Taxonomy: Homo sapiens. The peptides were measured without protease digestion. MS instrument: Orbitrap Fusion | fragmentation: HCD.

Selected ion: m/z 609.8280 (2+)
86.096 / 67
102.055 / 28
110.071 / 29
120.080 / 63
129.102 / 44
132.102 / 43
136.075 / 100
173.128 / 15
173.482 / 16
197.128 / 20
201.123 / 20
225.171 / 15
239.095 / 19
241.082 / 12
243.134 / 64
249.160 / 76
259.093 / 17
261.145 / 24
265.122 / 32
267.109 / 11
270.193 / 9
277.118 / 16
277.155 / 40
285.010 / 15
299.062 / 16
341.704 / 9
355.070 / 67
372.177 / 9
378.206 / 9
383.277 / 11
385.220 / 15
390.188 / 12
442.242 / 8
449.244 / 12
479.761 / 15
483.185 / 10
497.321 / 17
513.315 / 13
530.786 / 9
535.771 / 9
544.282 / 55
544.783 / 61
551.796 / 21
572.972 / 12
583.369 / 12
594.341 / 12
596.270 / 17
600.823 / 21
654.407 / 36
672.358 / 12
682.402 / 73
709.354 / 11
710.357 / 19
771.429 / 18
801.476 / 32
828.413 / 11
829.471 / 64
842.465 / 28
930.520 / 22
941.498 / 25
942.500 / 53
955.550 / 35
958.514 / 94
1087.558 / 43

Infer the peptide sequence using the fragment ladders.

For the precursor at m/z 609.8280 in charge state 2+, the neutral mass is 1217.641 Da.

Reading the y ions from the C-terminus, with water plus a proton (19.018) as the start:
y1 132.102: +113.084 = L/I
y2 261.145: +129.043 = E
y3 390.188: +129.043 = E
Last y ion to MH+: 828.46 = a gap of unknown composition

b series, read from the N-terminus, beginning at a proton (1.007):
b2 270.193: +269.186 = possibly L/I + R (order not shown)
b3 383.277: +113.084 = L/I
b4 497.321: +114.044 = N
b6 682.402: +185.081 = possibly A + N, or G + Q (order not shown)
b7 829.471: +147.069 = F
b8 958.514: +129.043 = E
b9 1087.558: +129.044 = E
From: last b ion; to: whole peptide (MH+ - H2O); difference: 113.08 = L/I

Together the steps give {269.186}LN{185.081}FEEL, with each open stretch written as its mass. Any L could be I.

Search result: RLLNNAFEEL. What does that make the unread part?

269.186 = RL (calculated 269.185)
185.081 = NA (calculated 185.080)
The peptide's calculated mass is 1217.640 Da.

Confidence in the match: 99%
Identified fragments:
958.514  b8+
682.402  b6+
86.096  L/I immonium
829.471  b7+
243.134  y2-H2O+
120.080  F immonium
544.783  b9++ M+1
544.282  b9++
1087.558  b9+
132.102  y1+
654.407  a6+
801.476  a7+
102.055  E immonium
261.145  y2+
930.520  a8+
600.823  prec-H2O++
497.321  b4+
259.093  int EE
277.118  int FE
479.761  b8++
390.188  y3+
241.082  int EE-H2O
594.341  b5-NH3+
383.277  b3+
341.704  b6++
535.771  b9-NH3++
270.193  b2+
372.177  y3-H2O+
Probably mixed in: SLDKDIVALM[Oxidation]V, 2+, precursor 610.33. Ions: b2+ 201.123, y2+ 265.122, y3+ 378.206, y4+ 449.244, b6+ 672.358, b7+ 771.429, b8+ 842.465, b9+ 955.550